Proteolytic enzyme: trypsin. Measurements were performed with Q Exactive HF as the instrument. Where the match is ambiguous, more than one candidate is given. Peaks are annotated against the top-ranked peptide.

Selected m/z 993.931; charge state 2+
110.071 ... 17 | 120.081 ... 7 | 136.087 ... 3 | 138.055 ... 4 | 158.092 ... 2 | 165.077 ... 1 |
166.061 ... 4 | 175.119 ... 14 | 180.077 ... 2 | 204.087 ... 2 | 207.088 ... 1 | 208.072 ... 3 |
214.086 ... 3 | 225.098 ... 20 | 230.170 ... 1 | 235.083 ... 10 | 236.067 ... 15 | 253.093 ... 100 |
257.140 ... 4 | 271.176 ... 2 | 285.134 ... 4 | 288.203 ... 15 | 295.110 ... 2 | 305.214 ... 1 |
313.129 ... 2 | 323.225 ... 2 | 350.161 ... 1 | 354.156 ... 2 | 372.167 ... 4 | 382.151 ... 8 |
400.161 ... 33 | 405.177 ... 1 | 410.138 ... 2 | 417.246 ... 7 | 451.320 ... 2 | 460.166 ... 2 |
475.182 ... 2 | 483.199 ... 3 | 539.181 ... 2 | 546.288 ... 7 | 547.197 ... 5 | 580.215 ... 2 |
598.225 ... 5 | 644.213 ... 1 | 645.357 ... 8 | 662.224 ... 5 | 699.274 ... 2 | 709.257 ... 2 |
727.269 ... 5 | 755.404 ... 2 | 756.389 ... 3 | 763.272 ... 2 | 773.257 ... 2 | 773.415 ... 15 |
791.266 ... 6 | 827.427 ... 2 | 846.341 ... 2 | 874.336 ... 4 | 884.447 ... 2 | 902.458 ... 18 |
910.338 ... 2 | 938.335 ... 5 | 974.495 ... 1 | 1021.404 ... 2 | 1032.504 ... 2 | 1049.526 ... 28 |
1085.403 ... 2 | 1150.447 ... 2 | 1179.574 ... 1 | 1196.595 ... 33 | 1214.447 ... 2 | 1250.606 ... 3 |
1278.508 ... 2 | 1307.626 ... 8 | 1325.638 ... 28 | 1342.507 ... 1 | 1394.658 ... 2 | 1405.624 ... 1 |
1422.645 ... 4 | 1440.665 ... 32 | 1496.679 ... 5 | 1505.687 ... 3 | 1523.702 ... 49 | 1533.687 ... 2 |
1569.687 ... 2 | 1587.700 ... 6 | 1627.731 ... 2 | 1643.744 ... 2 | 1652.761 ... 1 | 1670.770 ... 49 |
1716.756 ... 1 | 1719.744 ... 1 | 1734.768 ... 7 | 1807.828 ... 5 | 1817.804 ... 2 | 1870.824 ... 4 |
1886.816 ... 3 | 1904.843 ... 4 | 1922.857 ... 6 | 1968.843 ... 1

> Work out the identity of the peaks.
175.119: y1 +R; 288.203: y2 +I; 417.246: y3 +E; 546.288: y4 +E; 645.357: y5 +V; 773.415: y6 +Q; 902.458: y7 +E; 1049.526: y8 +F; 1196.595: y9 +F; 1325.638: y10 +E; 1440.665: y11 +D; 1587.700: y12 +M[Oxidation]; 1734.768: y13 +F; 253.093: b2 +DH; 400.161: b3 +F; 547.197: b4 +M[Oxidation]; 662.224: b5 +D; 791.266: b6 +E; 938.335: b7 +F; 1085.403: b8 +F; 1214.447: b9 +E; 1342.507: b10 +Q; 158.092: y1-17; 271.176: y2-17; 755.404: y6-18; 756.389: y6-17; 884.447: y7-18; 1032.504: y8-17; 1179.574: y9-17; 1307.626: y10-18; 1422.645: y11-18; 1523.702: y12-64; 1569.687: y12-18; 1670.770: y13-64; 1716.756: y13-18; 1807.828: y14-64; 235.083: b2-18; 382.151: b3-18; 483.199: b4-64; 598.225: b5-64; 644.213: b5-18; 727.269: b6-64; 773.257: b6-18; 874.336: b7-64; 1021.404: b8-64; 1150.447: b9-64; 1278.508: b10-64; 225.098: a2; 372.167: a3; 763.272: a6; 910.338: a7; 257.140: HF-28 internal; 285.134: HF internal; 295.110: FM[Oxidation] internal; 405.177: FEQ internal; 410.138: FM[Oxidation]D internal; 539.181: FM[Oxidation]DE internal; 110.071: imm H; 120.081: imm F

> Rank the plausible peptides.
DHFM[Oxidation]DEFFEQVEEIR
Conf.: 99%

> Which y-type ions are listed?
y1, y2, y3, y4, y5, y6, y7, y8, y9, y10, y11, y12 and y13.

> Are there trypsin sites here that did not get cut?
Missed sites: 0.

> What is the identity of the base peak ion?
Peak m/z 253.093 -> b2: the first 2 residues (DH), charge 1+.